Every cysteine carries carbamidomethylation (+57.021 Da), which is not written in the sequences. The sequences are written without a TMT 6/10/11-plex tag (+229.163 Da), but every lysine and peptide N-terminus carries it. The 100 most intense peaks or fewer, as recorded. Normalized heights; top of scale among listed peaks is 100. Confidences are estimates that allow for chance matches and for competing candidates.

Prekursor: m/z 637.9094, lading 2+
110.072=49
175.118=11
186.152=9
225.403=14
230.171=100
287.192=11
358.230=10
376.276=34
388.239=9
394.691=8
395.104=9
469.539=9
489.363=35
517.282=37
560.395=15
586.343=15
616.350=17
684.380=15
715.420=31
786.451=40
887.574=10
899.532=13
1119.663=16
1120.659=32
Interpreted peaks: {"376.276": "y1", "489.363": "y2", "560.395": "y3", "887.574": "y6", "388.239": "b2", "517.282": "b3", "616.350": "b4", "715.420": "b5", "786.451": "b6", "899.532": "b7", "230.171": "cleaved tag"}
Leading candidate: TGEVVALK
Confidence: secure, 99%
Chemical formula: C52[13C]8H105N11[15N]2O16
Theoretical neutral mass: 1273.8011 Da
Explained intensity: 62%
Cleavages seen: 6 of 7
Order not fixed by the main ion series: T1-G2

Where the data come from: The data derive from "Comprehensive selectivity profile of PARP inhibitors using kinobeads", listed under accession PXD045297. Sample origin: Homo sapiens. Sample details: material: lysate mix of HEK293, K-562, HepG2 cells and placenta; method: kinobeads pull-down, TMT labelled. Proteins were subjected to digestion with trypsin.